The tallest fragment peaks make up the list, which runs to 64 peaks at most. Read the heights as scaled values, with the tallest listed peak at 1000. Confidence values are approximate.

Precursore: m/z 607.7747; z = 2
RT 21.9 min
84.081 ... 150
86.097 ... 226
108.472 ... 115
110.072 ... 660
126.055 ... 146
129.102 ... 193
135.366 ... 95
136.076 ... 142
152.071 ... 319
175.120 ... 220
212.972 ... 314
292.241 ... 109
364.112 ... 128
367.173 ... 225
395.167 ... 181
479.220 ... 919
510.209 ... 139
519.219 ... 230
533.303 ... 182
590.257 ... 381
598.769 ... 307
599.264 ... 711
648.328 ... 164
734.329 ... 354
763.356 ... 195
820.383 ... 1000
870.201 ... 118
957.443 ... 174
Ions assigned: {"y1 +R": 175.120, "y5": 533.303, "y6 +D": 648.328, "y7 +D": 763.356, "y8 +G": 820.383, "y9 +H": 957.443, "y9²⁺": 479.220, "b3 +[+42.0106]-TNH": 395.167, "a3": 367.173, "prec-H2O²⁺": 598.769, "prec-NH3²⁺": 599.264, "imm(L/I)": 86.097, "imm(H)": 110.072}
Best candidate: [+42.0106]-TNHGDDALSSR
Est. probability: 0.99
PTMs: acetylation on the N-terminus
Calculated monoisotopic mass: 1213.5323 Da
Explained intensity: 64%
Backbone bonds with an ion: 6 of 10
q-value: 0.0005
Protein match: Rho guanine nucleotide exchange factor 37 (ARHGEF37, F1MJ96)
Location: 2-12
Residues the ladder does not order: T1-N2, A7-S10

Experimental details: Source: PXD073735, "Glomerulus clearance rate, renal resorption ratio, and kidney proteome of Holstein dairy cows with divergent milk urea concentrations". The sample was obtained from Bos taurus. Digestion protease: trypsin. Instrument of acquisition: Q Exactive HF.